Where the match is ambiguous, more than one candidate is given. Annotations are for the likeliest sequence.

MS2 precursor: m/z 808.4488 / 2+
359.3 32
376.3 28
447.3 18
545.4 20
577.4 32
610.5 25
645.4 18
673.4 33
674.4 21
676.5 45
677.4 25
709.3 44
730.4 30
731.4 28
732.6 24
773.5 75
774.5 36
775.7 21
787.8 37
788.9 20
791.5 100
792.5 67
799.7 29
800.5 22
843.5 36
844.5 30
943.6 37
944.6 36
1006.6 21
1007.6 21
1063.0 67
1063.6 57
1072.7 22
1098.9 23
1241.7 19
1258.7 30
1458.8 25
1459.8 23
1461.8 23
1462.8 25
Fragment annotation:
376.3 y1 +K[+229.1629]
447.3 y2 +A
610.5 y3 +Y
773.5 y4 +Y
943.6 y6 +GI
359.3 b1 +[+229.1629]-E
545.4 b2 +W
673.4 b3 +Q
730.4 b4 +G
843.5 b5 +I
1006.6 b6 +Y
645.4 a3
799.7 parent-H2O(2+)
774.5 y4 iso1
Proposed peptides: {"[+229.1629]-EWQGIYYAK[+229.1629]": "confident"}
Molecular formula: C72[13C]8H116N14[15N]2O19
Monoisotopic mass: 1614.8812 Da
Error: +1.2 ppm
Matched intensity: 33%
Backbone bonds with an ion: 8 of 8
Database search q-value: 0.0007
Protein match: High affinity cAMP-specific and IBMX-insensitive 3',5'-cyclic phosphodiesterase 8A (PDE8A, O60658)
Residues: 285-293
Precursor neutral mass: 1614.883 Da
Residues whose order the peaks leave open: none

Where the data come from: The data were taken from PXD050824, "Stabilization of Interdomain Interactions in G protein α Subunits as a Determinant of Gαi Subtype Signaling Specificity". Sample: Homo sapiens. The proteins were cleaved with trypsin. The spectra come from Orbitrap Fusion, and fragmentation was by CID. Expect fragment mass errors of up to 0.5 m/z.